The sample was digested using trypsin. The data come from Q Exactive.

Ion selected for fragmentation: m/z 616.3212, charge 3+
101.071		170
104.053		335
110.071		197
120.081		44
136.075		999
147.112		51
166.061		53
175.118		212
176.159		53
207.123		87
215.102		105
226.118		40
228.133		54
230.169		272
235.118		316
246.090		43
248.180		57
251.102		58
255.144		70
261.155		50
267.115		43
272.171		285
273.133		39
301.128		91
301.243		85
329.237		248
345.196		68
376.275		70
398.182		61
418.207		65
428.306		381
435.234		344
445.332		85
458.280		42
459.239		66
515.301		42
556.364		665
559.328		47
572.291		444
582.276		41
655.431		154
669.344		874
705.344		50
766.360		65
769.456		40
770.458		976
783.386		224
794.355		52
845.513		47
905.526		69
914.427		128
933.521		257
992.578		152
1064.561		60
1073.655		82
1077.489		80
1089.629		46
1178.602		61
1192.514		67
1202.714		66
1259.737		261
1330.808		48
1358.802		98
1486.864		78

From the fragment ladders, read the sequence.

From precursor m/z 616.3212 and charge 3+, the neutral mass comes to 1845.942 Da.

y series, read from the C-terminus, beginning at water plus a proton (19.018):
y1 175.118: +156.100 = R
y2 272.171: +97.053 = P
y3 435.234: +163.063 = Y
y4 572.291: +137.057 = H
y5 669.344: +97.053 = P
y6 783.386: +114.042 = N
y7 914.427: +131.041 = M
y8 1077.489: +163.062 = Y
y9 1192.514: +115.025 = D
From the final y ion to the whole peptide (MH+): 654.44 = an unread stretch

b series, N-terminal residue first, counted from a proton (1.007):
b1 329.237: +328.230 = V with the terminal +229.16
b2 428.306: +99.069 = V
b3 556.364: +128.058 = Q
b4 655.431: +99.067 = V
b5 770.458: +115.027 = D
b6 933.521: +163.063 = Y
b7 1064.561: +131.040 = M
b8 1178.602: +114.041 = N

It matches [+229.1629]-VVQVDYMNPHYPR, which is 1845.940 Da by calculation.

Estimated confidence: high
Peak labels: 101.071 = immonium Q; 104.053 = immonium M; 110.071 = immonium H; 136.075 = immonium Y; 175.118 = y1; 207.123 = internal PH-CO; 215.102 = internal VD; 228.133 = internal VQ; 230.169 = tag ion; 235.118 = internal PH; 246.090 = internal MN; 255.144 = y2-NH3; 272.171 = y2; 273.133 = internal HY-CO; 301.128 = internal HY; 301.243 = a1; 329.237 = b1; 398.182 = internal PHY; 418.207 = y3-NH3; 428.306 = b2; 435.234 = y3; 556.364 = b3; 572.291 = y4; 655.431 = b4; 669.344 = y5; 766.360 = y6-NH3; 770.458 = b5; 783.386 = y6; 905.526 = a6; 914.427 = y7; 933.521 = b6; 1064.561 = b7; 1077.489 = y8; 1178.602 = b8; 1192.514 = y9